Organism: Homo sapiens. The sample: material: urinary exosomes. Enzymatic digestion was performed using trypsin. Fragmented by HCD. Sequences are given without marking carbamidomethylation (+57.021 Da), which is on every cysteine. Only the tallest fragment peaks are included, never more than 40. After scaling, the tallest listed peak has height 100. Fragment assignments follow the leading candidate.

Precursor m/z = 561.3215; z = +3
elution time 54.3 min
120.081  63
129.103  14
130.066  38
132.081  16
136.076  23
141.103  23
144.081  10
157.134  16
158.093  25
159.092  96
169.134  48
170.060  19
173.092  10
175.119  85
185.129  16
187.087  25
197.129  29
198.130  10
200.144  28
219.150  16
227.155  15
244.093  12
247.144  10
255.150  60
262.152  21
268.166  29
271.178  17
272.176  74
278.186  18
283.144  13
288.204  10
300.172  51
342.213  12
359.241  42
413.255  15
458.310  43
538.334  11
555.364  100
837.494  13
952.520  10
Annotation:
  175.119 y1
  288.204 y2
  359.241 y3
  458.310 y4
  555.364 y5
  278.186 y5^2
  300.172 b2
  413.255 b3
  158.093 y1-NH3
  271.178 y2-NH3
  342.213 y3-NH3
  538.334 y5-NH3
  837.494 y9-H2O
  952.520 y10-H2O
  272.176 a2
  157.134 int. AL-CO
  169.134 int. PV-CO
  173.092 int. AT
  185.129 int. AL
  197.129 int. PV
  244.093 int. DGA
  268.166 int. PVA
  159.092 imm W
Assignment: WLLWLDGAATPVALR
P(correct): 0.99
Lower-ranked matches: n/a
Chemical formula: C81H124N20O19
Calculated monoisotopic mass: 1680.9352 Da
Precursor error: +4.5 ppm
Bond coverage: 7 of 14
Protein match: Protein crumbs homolog 2 (CRB2, Q5IJ48)
Residues: 973-987
Observed mass: 1680.943 Da
Order not shown by the fragments: W1-L2, W4-T10